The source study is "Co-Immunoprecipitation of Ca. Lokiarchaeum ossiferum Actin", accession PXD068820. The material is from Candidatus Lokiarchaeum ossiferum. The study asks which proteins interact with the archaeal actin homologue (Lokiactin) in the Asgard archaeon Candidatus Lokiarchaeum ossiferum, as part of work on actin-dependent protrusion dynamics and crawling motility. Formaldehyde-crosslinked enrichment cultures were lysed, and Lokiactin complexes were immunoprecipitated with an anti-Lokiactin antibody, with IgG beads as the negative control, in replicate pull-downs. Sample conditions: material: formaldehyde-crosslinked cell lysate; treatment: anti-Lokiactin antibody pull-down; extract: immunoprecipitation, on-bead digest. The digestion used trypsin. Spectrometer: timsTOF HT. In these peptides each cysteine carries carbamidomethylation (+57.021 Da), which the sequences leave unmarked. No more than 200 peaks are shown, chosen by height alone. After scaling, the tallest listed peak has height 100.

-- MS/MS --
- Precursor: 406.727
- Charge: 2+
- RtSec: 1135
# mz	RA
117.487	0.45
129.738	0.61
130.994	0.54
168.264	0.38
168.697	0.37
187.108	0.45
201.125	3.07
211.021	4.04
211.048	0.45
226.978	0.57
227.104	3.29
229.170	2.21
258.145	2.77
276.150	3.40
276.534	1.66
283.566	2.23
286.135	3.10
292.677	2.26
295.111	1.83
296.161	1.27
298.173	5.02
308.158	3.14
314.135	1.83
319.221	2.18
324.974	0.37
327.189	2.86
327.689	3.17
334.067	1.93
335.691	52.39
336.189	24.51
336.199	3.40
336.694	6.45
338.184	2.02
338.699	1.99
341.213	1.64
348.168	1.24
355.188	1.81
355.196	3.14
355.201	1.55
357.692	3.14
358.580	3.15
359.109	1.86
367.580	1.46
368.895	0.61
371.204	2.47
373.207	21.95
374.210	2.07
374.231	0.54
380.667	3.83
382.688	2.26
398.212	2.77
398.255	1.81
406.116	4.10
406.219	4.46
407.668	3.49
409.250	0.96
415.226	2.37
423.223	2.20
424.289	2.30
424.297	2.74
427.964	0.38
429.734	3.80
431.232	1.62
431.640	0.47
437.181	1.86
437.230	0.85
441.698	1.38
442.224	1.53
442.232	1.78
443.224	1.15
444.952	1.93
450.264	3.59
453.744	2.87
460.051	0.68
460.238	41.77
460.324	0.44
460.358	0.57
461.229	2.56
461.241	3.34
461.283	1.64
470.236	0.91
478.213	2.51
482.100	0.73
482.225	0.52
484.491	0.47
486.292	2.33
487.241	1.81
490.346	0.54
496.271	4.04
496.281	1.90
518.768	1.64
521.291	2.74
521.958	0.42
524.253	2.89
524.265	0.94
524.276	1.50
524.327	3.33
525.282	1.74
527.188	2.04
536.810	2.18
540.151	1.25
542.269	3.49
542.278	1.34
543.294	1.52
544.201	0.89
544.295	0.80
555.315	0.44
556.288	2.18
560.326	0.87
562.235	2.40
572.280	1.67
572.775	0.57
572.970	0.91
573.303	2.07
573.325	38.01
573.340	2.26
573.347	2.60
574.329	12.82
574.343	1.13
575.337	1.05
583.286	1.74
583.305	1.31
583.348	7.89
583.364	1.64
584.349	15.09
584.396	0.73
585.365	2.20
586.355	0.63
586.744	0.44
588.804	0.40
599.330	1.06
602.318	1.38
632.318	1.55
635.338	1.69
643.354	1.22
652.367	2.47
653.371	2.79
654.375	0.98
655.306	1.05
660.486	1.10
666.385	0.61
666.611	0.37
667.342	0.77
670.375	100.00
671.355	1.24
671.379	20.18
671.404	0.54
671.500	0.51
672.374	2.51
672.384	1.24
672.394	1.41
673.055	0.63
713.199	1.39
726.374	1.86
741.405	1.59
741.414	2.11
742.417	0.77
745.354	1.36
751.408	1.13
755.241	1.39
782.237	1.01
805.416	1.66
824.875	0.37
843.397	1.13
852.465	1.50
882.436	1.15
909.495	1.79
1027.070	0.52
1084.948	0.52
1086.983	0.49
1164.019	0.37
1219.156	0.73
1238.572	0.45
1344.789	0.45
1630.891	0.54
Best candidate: AAPLSPEK
Confidence: 0.99
Could also be: none
Cleavages seen: 5 of 7
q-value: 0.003
From protein: Uncharacterized protein (NEF87_000605, A0ABY6HLE5)
Organism: Candidatus Lokiarchaeum
Observed mass: 811.439 Da
Matched peaks: 227.104 [PE internal], 258.145 [y2-H2O], 298.173 [PLS internal], 314.135 [SPE internal], 335.691 [y6^2], 336.189 [y6^2 isotope], 336.694 [y6^2 2nd isotope], 355.196 [y3-H2O], 373.207 [y3], 374.210 [y3 isotope], 398.212 [p-NH3^2], 442.232 [y4-H2O], 460.238 [y4], 555.315 [y5-H2O], 573.325 [y5], 574.329 [y5 isotope], 575.337 [y5 2nd isotope], 652.367 [y6-H2O], 670.375 [y6], 671.379 [y6 isotope], 741.414 [y7], 742.417 [y7 isotope]